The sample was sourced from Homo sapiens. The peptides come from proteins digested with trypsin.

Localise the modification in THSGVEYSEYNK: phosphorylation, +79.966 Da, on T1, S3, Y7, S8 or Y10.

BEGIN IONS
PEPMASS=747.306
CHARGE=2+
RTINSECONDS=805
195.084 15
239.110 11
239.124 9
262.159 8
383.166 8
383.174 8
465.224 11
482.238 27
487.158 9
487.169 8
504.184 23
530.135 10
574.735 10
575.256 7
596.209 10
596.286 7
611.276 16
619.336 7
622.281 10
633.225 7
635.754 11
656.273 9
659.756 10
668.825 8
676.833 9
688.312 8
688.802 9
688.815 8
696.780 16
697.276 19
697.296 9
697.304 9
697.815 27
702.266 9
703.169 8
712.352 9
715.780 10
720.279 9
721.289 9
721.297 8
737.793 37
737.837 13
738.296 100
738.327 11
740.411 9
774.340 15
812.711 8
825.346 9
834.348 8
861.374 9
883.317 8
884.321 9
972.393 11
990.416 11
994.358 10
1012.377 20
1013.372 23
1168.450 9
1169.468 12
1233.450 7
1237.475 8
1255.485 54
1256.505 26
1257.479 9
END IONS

The modification must be on Y10, not on S8, to fit y3 at 504.184, b8 at 861.374 and b9 at 990.416. The evidence from y3 at 504.184, b7 at 774.340 and b9 at 990.416 fits Y10 and not Y7. Placement on Y10 fits b5 at 482.238, y3 at 504.184 and y7 at 1012.377; placement on S3 does not. Modification site Y10, peptide THSGVEYSEY[+79.9663]NK.

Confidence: 99%
Marked peaks:
| m/z | ion |
|---|---|
| 738.30 | precursor-H2O++ |
| 1255.49 | y10 |
| 482.24 | b5 |
| 1013.37 | y7 isotope |
| 504.18 | y3 |
| 1012.38 | y7 |
| 697.28 | y11++ isotope |
| 696.78 | y11++ |
| 611.28 | b6 |
| 774.34 | b7 |
| 239.11 | b2 |
| 972.39 | b9-H2O |
| 990.42 | b9 |
| 994.36 | y7-H2O |
| 861.37 | b8 |
| 487.16 | y3-NH3 |
| 1168.45 | y9 |
| 884.32 | y6 isotope |
| 883.32 | y6 |
| 383.17 | b4 |
| 1237.48 | y10-H2O |
| 633.23 | y4 |
| 1233.45 | b10 |